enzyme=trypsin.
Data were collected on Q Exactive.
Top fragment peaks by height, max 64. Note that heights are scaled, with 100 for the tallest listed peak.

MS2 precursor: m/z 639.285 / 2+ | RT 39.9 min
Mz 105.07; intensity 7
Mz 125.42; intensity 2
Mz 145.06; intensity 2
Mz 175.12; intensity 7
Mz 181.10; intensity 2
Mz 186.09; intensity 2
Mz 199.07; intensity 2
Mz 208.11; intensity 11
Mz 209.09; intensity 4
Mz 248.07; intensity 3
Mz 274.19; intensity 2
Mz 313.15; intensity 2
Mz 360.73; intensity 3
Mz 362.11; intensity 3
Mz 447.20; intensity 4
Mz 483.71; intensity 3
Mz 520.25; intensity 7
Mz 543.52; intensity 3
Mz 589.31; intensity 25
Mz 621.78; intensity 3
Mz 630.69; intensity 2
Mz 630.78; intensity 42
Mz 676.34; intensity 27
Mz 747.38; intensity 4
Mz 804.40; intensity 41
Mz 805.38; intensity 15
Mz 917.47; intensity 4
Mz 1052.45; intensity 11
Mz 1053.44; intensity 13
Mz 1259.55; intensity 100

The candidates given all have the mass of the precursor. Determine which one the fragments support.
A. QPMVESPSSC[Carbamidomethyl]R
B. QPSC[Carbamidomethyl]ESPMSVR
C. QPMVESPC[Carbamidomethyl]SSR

Option B, QPSC[Carbamidomethyl]ESPMSVR.

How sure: 0.99
What each peak is: y(1) at 175.12, b(2)-H2O at 208.11, b(2)-NH3 at 209.09, internal SC[Carbamidomethyl] at 248.07, y(2) at 274.19, b(3) at 313.15, y(5) at 589.31, y(6) at 676.34, y(7) at 805.38, y(9) at 1052.45